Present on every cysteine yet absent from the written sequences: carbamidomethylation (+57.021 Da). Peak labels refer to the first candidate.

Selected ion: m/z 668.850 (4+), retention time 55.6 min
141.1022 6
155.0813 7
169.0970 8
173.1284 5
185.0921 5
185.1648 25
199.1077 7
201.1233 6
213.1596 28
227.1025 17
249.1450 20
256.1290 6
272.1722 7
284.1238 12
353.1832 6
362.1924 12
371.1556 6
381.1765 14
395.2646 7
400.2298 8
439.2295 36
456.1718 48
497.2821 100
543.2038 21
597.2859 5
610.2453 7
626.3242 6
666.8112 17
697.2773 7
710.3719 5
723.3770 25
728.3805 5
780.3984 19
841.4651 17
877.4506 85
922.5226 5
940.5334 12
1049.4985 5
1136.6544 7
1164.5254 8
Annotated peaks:
y2 +PR 272.1722
y4 +GA 400.2298
y5 +P 497.2821
y5^2 249.1450
y6 +E 626.3242
y7 +P 723.3770
y7^2 362.1924
y8 +G 780.3984
y9 +P 877.4506
y9^2 439.2295
y11 +GD 1049.4985
y12 +D 1164.5254
y14^2 +PA 666.8112
b2 +VL 213.1596
b8 841.4651
b9 +V 940.5334
y7-H2O^2 353.1832
b4-H2O 395.2646
b9-H2O 922.5226
b11-H2O 1136.6544
a2 185.1648
internal PA-CO 141.1022
internal PG 155.0813
internal PA 169.0970
internal LS-CO 173.1284
internal SP 185.0921
internal PE-CO 199.1077
internal LS 201.1233
internal PE 227.1025
internal SPA 256.1290
internal PAD 284.1238
internal SPAD 371.1556
internal PGPE 381.1765
internal PADGD 456.1718
ID: VLLSLAEDVLTVSPADGDPGPEPGAPR
Assignment confidence: 0.99
Modifications: none | Molecular formula: C117H190N30O41 | Share of listed intensity explained: 92% | Bond coverage: 13 of 26 | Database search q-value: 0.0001 | Measured neutral mass: 2671.371 Da

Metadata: Material from Homo sapiens was analysed. Sample conditions: material: right atrium biopsy; clinical group: mitral valve regurgitation; fraction: 8. Proteolytic enzyme: trypsin. Instrument and fragmentation method: Q Exactive, HCD.